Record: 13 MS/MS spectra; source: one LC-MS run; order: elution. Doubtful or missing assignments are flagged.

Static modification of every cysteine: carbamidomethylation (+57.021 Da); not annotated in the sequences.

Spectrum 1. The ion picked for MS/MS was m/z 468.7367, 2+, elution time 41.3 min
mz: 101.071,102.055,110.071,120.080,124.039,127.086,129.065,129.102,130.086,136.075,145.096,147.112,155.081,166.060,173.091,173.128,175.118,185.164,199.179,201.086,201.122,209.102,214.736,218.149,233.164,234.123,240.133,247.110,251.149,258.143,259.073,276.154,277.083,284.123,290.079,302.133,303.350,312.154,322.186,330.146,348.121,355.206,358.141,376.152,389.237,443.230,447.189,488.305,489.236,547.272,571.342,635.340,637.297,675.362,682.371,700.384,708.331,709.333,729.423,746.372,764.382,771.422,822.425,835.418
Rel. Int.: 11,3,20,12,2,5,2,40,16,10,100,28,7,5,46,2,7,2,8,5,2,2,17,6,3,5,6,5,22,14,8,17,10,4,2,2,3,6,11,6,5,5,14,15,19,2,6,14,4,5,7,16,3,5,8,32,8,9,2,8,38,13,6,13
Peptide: TAEM[+15.9949]VIEK
P(correct): 90%
Other contenders: none
Explained intensity: 69%; Residues the ladder does not order: none
Fragment assignments:
147.11 y1
276.15 y2
389.24 y3
488.31 y4
635.34 y5
764.38 y6
835.42 y7
173.09 b2
302.13 b3
129.10 y1-H2O
130.09 y1-NH3
258.14 y2-H2O
571.34 y5-CH4SO
700.38 y6-CH4SO
746.37 y6-H2O
771.42 y7-CH4SO
155.08 b2-H2O
284.12 b3-H2O
145.10 a2
201.09 int. AE
247.11 int. M[+15.9949]V
259.07 int. EM[+15.9949]-H2O
277.08 int. EM[+15.9949]
348.12 int. AEM[+15.9949]
358.14 int. EM[+15.9949]V-H2O
376.15 int. EM[+15.9949]V
447.19 int. AEM[+15.9949]V
489.24 int. EM[+15.9949]VI
102.06 imm(E)

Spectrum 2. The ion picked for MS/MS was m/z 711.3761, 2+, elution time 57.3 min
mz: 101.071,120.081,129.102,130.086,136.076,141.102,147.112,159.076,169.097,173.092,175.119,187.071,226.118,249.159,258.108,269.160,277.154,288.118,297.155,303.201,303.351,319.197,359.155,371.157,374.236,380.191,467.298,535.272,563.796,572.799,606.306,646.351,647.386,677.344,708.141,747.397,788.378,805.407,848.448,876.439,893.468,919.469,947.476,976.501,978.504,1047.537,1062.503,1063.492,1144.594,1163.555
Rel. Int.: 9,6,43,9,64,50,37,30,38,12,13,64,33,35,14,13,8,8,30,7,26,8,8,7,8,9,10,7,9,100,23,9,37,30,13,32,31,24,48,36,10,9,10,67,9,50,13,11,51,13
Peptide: unknown

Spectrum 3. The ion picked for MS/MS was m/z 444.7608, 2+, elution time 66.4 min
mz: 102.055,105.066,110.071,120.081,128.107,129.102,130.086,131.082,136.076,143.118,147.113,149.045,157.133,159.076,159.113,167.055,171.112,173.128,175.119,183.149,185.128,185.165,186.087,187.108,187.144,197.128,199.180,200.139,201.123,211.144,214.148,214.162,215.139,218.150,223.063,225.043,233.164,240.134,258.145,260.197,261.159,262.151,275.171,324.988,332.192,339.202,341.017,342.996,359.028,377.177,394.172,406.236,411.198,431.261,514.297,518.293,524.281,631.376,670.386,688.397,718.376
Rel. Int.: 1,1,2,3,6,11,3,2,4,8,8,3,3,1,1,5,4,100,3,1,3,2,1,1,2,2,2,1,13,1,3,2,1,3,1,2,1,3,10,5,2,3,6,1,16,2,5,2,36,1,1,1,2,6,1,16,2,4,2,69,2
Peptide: SIGLSVGGAK
P(correct): 99%
Other contenders: none
Explained intensity: 70%; Residues the ladder does not order: S1-I2
Fragment assignments:
147.11 y1
218.15 y2
275.17 y3
332.19 y4
431.26 y5
518.29 y6
631.38 y7
688.40 y8
201.12 b2
258.15 b3
129.10 y1-H2O
130.09 y1-NH3
200.14 y2-H2O
670.39 y8-H2O
240.13 b3-H2O
173.13 a2
143.12 int. IG-CO
159.11 int. SV-CO
171.11 int. IG
186.09 int. GGA
187.11 int. SV

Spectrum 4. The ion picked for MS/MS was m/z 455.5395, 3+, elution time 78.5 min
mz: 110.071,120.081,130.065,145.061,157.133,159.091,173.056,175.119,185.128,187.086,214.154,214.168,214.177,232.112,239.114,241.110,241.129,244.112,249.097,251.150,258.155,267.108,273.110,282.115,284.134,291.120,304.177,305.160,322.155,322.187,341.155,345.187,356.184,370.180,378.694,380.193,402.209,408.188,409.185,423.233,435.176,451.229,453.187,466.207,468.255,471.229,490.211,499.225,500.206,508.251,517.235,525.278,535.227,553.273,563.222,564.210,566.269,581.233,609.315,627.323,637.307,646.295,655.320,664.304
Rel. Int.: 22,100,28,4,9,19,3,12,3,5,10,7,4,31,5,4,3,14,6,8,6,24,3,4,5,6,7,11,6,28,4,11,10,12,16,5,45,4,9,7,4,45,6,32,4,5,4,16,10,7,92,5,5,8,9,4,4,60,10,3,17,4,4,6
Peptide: unidentified

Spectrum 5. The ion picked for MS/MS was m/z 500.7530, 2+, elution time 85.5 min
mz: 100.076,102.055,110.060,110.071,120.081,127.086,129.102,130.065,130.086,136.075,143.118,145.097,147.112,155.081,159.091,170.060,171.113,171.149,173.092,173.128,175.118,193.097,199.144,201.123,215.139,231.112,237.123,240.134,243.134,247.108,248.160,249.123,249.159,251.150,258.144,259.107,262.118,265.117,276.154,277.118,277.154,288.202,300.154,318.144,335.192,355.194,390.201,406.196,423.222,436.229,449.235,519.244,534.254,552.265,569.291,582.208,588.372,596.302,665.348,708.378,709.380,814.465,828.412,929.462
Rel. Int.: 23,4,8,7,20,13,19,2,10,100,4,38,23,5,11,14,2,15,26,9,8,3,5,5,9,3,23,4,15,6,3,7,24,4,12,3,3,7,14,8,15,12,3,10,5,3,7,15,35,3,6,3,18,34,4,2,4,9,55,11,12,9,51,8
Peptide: ATYLEFEK
P(correct): 99%
Other contenders: none
Explained intensity: 74%; Residues the ladder does not order: none
Fragment assignments:
147.11 y1
276.15 y2
423.22 y3
552.27 y4
665.35 y5
828.41 y6
929.46 y7
173.09 b2
449.24 b4
129.10 y1-H2O
130.09 y1-NH3
258.14 y2-H2O
406.20 y3-NH3
534.25 y4-H2O
155.08 b2-H2O
318.14 b3-H2O
145.10 a2
215.14 int. LE-CO
237.12 int. TY-CO
243.13 int. LE
247.11 int. TY-H2O
249.12 int. EF-CO
249.16 int. YL-CO
259.11 int. EF-H2O
265.12 int. TY
277.12 int. EF
277.15 int. YL
390.20 int. LEF
519.24 int. LEFE
102.06 imm(E)
120.08 imm(F)
136.08 imm(Y)

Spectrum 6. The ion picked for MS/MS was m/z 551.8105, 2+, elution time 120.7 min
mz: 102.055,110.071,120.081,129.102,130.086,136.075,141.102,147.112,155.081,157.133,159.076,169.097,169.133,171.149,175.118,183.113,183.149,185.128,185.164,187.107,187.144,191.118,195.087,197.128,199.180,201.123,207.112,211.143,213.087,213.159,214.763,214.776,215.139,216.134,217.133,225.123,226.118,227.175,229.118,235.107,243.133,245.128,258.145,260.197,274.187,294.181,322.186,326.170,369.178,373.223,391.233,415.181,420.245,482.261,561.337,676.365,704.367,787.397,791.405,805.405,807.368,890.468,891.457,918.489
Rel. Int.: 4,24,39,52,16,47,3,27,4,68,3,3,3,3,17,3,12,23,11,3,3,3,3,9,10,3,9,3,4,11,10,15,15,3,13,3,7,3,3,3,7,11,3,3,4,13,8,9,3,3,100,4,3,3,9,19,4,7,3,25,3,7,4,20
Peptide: no peptide assigned

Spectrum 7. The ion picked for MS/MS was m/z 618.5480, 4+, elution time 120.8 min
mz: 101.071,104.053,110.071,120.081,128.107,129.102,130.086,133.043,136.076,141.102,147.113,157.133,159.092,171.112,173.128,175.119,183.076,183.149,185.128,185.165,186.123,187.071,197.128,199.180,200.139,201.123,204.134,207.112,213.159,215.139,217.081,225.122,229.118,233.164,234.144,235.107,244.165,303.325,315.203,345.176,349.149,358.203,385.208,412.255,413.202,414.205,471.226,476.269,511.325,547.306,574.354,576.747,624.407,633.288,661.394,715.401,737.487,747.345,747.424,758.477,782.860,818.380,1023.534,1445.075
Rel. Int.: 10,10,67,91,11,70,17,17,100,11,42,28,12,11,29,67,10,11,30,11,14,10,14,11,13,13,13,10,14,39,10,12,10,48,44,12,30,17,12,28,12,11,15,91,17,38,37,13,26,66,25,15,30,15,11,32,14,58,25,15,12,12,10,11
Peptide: LEWM[+15.9949]HNTHSIIDACSLAIESK
P(correct): 90%
Other contenders: none
Explained intensity: 34%; Residues the ladder does not order: L1-S9, I11-D12, S15-L16, I18-E19
Fragment assignments:
147.11 y1
234.14 y2
476.27 y4
547.31 y5
747.42 y7
576.75 b9++
633.29 b10++
747.35 b12++
782.86 b13++
129.10 y1-H2O
130.09 y1-NH3
345.18 y3-H2O
225.12 b2-H2O
215.14 a2
104.05 imm(M)
110.07 imm(H)
133.04 imm(C(cam))
159.09 imm(W)

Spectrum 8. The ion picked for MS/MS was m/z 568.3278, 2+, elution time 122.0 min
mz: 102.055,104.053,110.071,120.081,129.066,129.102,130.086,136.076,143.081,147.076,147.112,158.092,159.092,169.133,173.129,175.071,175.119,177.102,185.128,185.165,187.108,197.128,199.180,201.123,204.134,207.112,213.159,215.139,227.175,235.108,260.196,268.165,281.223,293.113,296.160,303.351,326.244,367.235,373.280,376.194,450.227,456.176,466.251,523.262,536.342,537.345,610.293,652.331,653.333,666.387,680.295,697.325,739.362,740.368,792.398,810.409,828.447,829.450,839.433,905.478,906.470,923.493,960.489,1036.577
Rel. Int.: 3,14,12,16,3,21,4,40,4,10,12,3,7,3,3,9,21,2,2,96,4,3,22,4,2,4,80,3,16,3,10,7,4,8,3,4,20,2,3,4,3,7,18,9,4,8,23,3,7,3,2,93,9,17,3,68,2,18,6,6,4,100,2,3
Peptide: VILLSSFSNR
P(correct): 99%
Other contenders: none
Explained intensity: 68%; Residues the ladder does not order: S8-N9
Fragment assignments:
175.12 y1
376.19 y3
523.26 y4
610.29 y5
697.33 y6
810.41 y7
923.49 y8
1036.58 y9
213.16 b2
326.24 b3
158.09 y1-NH3
680.30 y6-NH3
792.40 y7-H2O
905.48 y8-H2O
906.47 y8-NH3
185.17 a2
147.08 int. SS-CO
173.13 int. LS-CO
175.07 int. SS
199.18 int. IL-CO
201.12 int. LS
207.11 int. SF-CO
227.18 int. IL
235.11 int. SF
120.08 imm(F)

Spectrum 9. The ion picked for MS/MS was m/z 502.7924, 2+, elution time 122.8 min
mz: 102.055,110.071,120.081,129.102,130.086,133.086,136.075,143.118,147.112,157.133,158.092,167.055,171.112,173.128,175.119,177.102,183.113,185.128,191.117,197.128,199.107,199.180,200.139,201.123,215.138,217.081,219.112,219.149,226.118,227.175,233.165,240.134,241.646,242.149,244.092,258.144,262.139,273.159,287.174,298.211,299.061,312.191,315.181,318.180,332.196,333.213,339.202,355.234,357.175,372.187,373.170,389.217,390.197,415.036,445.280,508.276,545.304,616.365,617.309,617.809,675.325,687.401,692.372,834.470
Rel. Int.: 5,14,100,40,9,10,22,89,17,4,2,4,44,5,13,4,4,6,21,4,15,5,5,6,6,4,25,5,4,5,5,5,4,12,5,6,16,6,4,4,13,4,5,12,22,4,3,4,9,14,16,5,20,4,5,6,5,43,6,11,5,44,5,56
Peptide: AVFALLQDK
P(correct): 90%
Other contenders: none
Explained intensity: 74%; Residues the ladder does not order: A1-V2
Fragment assignments:
147.11 y1
262.14 y2
390.20 y3
616.37 y5
687.40 y6
834.47 y7
171.11 b2
318.18 b3
389.22 b4
129.10 y1-H2O
130.09 y1-NH3
372.19 y3-H2O
373.17 y3-NH3
143.12 a2
157.13 int. AL-CO
185.13 int. AL
191.12 int. FA-CO
199.18 int. LL-CO
219.11 int. FA
227.18 int. LL
242.15 int. LQ
244.09 int. QD
298.21 int. ALL
332.20 int. FAL
355.23 int. LLQ
357.18 int. LQD
445.28 int. FALL
120.08 imm(F)

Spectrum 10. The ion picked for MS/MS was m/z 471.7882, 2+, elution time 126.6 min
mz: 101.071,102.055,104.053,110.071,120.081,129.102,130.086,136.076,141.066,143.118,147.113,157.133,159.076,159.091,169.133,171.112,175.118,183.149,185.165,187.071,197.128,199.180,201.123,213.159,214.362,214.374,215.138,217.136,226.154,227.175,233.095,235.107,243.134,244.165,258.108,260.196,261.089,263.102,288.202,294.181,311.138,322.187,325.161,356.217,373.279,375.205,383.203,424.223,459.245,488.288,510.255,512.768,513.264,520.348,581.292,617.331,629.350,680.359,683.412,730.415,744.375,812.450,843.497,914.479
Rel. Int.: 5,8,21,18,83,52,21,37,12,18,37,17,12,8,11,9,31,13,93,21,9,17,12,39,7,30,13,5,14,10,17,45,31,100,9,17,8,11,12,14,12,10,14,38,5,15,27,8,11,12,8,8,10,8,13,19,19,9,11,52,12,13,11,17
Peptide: VLLELMPK
P(correct): 99%
Other contenders: none
Explained intensity: 41%; Residues the ladder does not order: none
Fragment assignments:
147.11 y1
244.17 y2
375.21 y3
488.29 y4
617.33 y5
730.42 y6
843.50 y7
213.16 b2
129.10 y1-H2O
130.09 y1-NH3
226.15 y2-H2O
185.17 a2
356.22 int. LLE
102.06 imm(E)
104.05 imm(M)
Another precursor seems to contribute: ADALQGLDGLHFR (3+, m/z 471.58): y1 175.12, b2 187.07, b3 258.11, y2 322.19, y3 459.25, y5 629.35, y6 744.38, y8 914.48

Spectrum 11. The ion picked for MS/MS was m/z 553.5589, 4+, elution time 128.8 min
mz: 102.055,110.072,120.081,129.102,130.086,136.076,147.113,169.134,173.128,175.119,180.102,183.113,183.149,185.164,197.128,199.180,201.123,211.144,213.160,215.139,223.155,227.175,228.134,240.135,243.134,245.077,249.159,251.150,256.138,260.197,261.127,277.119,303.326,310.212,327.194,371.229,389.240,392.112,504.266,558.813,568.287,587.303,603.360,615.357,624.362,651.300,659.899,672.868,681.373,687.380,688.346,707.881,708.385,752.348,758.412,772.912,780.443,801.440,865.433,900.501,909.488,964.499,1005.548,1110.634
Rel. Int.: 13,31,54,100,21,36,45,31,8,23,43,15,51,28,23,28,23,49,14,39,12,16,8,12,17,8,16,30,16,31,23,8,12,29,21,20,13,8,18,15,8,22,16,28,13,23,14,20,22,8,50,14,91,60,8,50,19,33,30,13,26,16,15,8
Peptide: LM[+15.9949]IHGLVEKPIVLTM[+15.9949]DELK
P(correct): 99%
Other contenders: none
Explained intensity: 49%; Residues the ladder does not order: L1-M2, I3-H4, K9-I11
Fragment assignments:
147.11 y1
260.20 y2
389.24 y3
504.27 y4
651.30 y5
752.35 y6
865.43 y7
964.50 y8
261.13 b2
256.14 b4++
568.29 b5
681.37 b6
780.44 b7
909.49 b8
624.36 b11++
129.10 y1-H2O
130.09 y1-NH3
371.23 y3-H2O
587.30 y5-CH4SO
688.35 y6-CH4SO
801.44 y7-CH4SO
900.50 y8-CH4SO
1110.63 y10-CH4SO
707.88 y12-NH3++
197.13 b2-CH4SO
310.21 b3-CH4SO
558.81 b10-H2O++
615.36 b11-H2O++
392.11 int. M[+15.9949]DE
102.06 imm(E)
110.07 imm(H)

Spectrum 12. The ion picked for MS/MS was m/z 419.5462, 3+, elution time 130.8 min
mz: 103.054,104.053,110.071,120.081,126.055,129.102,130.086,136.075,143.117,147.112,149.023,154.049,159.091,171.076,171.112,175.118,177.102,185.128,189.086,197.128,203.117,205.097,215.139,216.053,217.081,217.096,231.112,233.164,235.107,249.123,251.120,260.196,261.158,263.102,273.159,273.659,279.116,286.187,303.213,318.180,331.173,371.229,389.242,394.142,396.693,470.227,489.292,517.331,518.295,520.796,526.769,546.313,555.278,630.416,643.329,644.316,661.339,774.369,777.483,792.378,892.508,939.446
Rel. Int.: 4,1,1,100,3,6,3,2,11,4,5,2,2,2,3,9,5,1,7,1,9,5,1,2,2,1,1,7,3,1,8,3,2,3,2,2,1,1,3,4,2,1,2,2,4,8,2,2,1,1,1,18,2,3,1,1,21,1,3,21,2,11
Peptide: unidentified

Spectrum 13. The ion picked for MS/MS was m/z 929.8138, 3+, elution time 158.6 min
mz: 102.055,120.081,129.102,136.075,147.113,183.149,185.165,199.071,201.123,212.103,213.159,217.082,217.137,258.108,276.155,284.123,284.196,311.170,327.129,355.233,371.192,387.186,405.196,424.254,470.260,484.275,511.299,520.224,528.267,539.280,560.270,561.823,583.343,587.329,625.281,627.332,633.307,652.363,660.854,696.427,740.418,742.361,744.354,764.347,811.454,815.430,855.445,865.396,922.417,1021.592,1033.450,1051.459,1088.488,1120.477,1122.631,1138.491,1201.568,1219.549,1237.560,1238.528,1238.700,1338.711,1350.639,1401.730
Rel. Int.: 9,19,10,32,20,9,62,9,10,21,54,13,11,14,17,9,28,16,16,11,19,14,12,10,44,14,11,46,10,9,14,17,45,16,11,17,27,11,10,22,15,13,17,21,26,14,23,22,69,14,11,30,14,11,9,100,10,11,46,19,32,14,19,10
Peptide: none found

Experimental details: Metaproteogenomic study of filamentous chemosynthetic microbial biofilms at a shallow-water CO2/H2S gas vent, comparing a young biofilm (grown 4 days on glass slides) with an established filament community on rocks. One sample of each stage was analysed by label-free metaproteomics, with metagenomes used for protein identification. Sample conditions: organism: microbial mat metagenome (Epsilon- and Gammaproteobacteria); material: filamentous microbial biofilm; setting: shallow-water marine gas vent, about 3 m depth; extract: total protein, Laemmli buffer and urea, in-gel trypsin digest; method: label-free nanoLC-MS/MS, C18, Q Exactive HF, data-dependent acquisition. Cleavage enzyme: trypsin.